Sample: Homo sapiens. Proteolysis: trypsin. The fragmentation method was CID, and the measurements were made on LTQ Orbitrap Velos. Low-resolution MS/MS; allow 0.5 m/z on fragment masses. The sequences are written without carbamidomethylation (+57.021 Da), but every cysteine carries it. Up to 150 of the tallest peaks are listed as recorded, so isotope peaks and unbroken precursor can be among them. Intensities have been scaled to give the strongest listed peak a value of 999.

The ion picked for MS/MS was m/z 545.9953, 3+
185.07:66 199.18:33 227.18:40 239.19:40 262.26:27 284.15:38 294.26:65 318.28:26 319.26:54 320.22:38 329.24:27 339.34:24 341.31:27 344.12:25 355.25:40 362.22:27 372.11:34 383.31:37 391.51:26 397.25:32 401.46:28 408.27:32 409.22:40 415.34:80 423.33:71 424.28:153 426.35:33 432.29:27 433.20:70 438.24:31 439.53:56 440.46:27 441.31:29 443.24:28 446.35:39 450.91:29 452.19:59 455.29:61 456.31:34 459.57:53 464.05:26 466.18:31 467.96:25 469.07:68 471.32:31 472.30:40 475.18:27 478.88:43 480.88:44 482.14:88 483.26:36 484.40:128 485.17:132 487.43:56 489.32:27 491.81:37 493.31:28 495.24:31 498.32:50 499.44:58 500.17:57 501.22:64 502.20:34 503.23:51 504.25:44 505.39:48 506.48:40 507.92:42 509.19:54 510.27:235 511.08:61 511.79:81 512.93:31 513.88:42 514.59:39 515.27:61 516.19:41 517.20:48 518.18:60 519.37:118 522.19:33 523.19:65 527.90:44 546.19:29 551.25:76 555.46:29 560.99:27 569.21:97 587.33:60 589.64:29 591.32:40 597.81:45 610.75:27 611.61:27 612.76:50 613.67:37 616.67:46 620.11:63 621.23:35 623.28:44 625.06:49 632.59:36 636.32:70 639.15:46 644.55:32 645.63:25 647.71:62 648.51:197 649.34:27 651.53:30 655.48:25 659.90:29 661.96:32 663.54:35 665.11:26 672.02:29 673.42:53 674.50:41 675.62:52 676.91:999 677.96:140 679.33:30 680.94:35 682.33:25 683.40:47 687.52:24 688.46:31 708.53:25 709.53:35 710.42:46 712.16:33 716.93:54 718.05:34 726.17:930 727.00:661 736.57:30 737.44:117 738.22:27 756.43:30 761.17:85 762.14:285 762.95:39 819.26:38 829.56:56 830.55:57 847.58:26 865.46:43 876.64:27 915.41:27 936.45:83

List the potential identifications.
LAVGNIK(+4.03)PESLSEIR(+6.02)
Match probability: 99%

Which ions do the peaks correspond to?
ion	m/z
y4	510.27
y6	710.42
y8	936.45
y11++	648.51
y12++	676.91
y13++	726.17
y14++	762.14
b2	185.07
b3	284.15
y4 13C	511.08

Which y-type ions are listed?
y4, y6, y8, y11, y12, y13 and y14.